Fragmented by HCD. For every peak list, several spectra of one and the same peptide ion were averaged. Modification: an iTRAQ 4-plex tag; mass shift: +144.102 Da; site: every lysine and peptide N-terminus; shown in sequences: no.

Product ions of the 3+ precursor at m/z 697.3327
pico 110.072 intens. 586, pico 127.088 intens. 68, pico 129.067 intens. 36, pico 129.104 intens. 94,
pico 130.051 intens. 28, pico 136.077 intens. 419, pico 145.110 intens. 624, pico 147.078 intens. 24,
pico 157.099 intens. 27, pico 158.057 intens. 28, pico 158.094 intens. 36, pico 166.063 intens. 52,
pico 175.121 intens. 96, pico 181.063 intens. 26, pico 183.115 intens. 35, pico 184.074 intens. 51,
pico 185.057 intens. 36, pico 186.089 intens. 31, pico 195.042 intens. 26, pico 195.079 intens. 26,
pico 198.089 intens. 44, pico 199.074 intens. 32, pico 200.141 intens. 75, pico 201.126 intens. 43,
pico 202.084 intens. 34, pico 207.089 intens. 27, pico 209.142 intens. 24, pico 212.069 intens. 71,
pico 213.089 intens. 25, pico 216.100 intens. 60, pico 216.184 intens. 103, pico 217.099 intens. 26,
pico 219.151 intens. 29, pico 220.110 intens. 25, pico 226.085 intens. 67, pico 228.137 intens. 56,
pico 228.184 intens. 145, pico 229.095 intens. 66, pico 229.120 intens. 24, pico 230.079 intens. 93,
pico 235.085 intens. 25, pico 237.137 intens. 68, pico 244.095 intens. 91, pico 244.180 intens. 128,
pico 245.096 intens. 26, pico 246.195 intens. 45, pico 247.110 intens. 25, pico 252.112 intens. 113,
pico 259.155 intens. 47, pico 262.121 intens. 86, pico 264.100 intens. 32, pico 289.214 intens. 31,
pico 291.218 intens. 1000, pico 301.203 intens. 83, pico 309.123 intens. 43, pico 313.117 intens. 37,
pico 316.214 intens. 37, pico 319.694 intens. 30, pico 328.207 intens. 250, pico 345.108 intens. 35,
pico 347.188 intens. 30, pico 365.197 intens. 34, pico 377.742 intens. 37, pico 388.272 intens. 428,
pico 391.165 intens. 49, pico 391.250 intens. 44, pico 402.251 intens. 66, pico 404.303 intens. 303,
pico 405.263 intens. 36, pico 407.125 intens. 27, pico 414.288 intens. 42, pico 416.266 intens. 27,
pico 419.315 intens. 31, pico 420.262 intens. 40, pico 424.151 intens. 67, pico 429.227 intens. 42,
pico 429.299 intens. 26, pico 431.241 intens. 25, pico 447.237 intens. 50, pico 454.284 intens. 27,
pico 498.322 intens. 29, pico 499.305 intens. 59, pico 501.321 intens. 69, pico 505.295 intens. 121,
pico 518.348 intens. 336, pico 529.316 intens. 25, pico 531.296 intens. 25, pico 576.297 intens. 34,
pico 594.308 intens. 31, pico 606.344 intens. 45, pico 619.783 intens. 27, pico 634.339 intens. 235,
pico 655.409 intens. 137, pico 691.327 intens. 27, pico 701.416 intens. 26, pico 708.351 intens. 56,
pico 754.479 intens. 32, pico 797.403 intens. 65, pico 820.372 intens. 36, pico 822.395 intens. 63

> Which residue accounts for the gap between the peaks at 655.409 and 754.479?
Difference 99.070, in line with valine (V) (residue mass 99.068).

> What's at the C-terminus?
Lysine, i.e. K.

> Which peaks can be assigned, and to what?
110.072 [imm H]; 136.077 [imm Y]; 145.110 [cleaved tag]; 200.141 [int. NI-CO]; 202.084 [int. ND-CO]; 209.142 [int. VH-CO]; 216.100 [int. NE-CO]; 216.184 [a1+]; 226.085 [int. NE-H2O]; 228.137 [int. NI]; 230.079 [int. ND]; 237.137 [int. VH]; 244.095 [int. NE]; 244.180 [b1+]; 245.096 [int. NE isotope]; 252.112 [int. HN]; 262.121 [int. FN]; 291.218 [y1+]; 319.694 [y4-NH3++]; 328.207 [y4++]; 365.197 [int. HNI]; 377.742 [y5++]; 391.165 [int. FNE]; 391.250 [b2+]; 404.303 [y2+]; 501.321 [y3-NH3+]; 505.295 [b3+]; 518.348 [y3+]; 606.344 [a4+]; 634.339 [b4+]; 655.409 [y4+]; 754.479 [y5+]; 797.403 [b5+]

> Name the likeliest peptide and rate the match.
1. VFNEYET[+79.9663]NDVHNIK: 0.95

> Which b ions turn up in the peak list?
b1, b2, b3, b4 and b5.

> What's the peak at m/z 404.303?
m/z 404.303 represents y2+, namely the last 2 residues (IK), charge 1+.

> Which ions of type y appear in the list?
y1, y2, y3, y4 and y5.